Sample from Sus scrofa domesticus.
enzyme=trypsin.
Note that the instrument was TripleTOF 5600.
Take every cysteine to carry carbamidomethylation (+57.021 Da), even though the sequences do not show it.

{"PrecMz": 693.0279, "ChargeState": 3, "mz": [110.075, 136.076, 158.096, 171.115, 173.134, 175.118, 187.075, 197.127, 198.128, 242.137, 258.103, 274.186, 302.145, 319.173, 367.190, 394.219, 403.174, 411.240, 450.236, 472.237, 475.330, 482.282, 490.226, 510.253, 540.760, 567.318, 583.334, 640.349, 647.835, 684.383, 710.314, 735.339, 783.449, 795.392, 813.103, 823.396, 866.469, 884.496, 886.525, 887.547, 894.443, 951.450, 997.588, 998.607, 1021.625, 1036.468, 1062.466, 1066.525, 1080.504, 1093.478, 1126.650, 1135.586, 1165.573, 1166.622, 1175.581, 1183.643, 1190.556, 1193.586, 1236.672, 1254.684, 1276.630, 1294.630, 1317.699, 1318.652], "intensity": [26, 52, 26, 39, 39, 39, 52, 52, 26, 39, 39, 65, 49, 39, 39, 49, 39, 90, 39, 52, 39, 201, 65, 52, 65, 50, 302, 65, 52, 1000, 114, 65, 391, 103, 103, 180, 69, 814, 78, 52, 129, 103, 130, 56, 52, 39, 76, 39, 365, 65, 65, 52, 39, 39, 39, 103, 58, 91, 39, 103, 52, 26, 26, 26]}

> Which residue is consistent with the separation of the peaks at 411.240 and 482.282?
For a gap of 71.042, the match is alanine (A), with residue mass 71.037.

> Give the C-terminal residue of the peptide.
It is arginine (R).

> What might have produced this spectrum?
TPFGSYGIAGEITVTTAHVR
Estimated probability: 98%

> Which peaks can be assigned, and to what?
136.076 (imm Y), 171.115 (a2), 175.118 (y1), 274.186 (y2), 394.219 (y3-NH3), 411.240 (y3), 482.282 (y4), 490.226 (b5), 583.334 (y5), 684.383 (y6), 710.314 (b7), 783.449 (y7), 823.396 (b8), 866.469 (y17++), 884.496 (y8), 894.443 (b9), 951.450 (b10), 997.588 (y9), 1080.504 (b11), 1166.622 (y11-NH3), 1175.581 (b12-H2O), 1183.643 (y11), 1193.586 (b12), 1236.672 (y12-H2O), 1254.684 (y12), 1276.630 (b13-H2O), 1294.630 (b13)

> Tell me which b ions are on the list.
b5, b7, b8, b9, b10, b11, b12 and b13.

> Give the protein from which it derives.
Calcium-binding tyrosine phosphorylation-regulated protein (CABYR, A0A8D1GE00), residues 359 to 378.